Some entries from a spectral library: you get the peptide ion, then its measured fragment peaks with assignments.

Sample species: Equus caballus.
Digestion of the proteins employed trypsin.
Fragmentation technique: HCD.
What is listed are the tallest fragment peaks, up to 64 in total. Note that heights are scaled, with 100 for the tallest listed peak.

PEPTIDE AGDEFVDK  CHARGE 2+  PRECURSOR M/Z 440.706
143.118 (8)
147.113 (71) [y1]
173.056 (15)
173.128 (24)
175.119 (27)
186.089 (11)
187.144 (9)
195.076 (9)
199.108 (9)
208.096 (18)
209.091 (14)
213.087 (12)
215.103 (9)
217.081 (15)
219.149 (15)
225.123 (19)
226.118 (31)
231.113 (26)
235.144 (41)
240.097 (8)
242.149 (28)
243.146 (9)
244.094 (18) [b3]
244.129 (30) [y2-H2O]
244.165 (8)
245.076 (44)
247.108 (14)
247.144 (8)
249.122 (13)
259.108 (8)
261.155 (71)
262.139 (100) [y2]
277.117 (19)
281.070 (8)
302.098 (34) [int GDE]
307.144 (18)
323.134 (14)
327.213 (10)
338.182 (14)
341.144 (12)
359.157 (13)
361.208 (45) [y3]
362.171 (11) [int FVD]
373.210 (16)
376.183 (41)
392.146 (24) [int DEF]
403.159 (9)
412.300 (18)
413.260 (10)
421.173 (10)
449.166 (22) [int GDEF]
475.250 (15)
508.276 (50) [y4]
510.268 (9)
582.273 (9)
619.306 (19) [y5-H2O]
637.318 (30) [y5]
638.314 (36)
749.350 (16)
750.340 (10)
752.346 (27) [y6]
767.361 (13)
791.364 (9) [y7-H2O]
809.366 (55) [y7]
ID confidence: very high